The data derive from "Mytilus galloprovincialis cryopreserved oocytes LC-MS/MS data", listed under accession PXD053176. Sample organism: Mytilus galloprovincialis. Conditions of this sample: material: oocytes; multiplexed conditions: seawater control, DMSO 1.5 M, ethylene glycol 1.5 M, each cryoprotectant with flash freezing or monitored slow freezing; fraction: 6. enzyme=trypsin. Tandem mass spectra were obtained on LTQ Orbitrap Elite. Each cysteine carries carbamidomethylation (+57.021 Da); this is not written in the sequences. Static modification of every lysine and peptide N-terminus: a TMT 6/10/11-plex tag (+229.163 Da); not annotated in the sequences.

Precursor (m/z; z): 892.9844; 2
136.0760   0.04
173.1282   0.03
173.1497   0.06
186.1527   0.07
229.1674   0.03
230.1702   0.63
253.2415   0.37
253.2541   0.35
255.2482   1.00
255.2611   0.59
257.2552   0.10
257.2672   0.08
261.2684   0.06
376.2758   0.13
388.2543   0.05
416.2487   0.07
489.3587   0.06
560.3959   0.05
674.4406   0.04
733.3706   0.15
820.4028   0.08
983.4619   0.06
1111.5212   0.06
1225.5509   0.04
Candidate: WTTDSYQNALK
Chance of being right: 99%
Calculated mass: 1783.9510 Da
Precursor error: +1.8 ppm
Share of listed intensity explained: 34%
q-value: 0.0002
Neutral mass: 1783.954 Da
Residues the ladder does not order: T2-D4
Interpreted peaks:
  136.0760 imm(Y)
  230.1702 whole tag
  376.2758 y1
  388.2543 a1
  416.2487 b1
  489.3587 y2
  560.3959 y3
  674.4406 y4
  733.3706 b4
  820.4028 b5
  983.4619 b6
  1111.5212 b7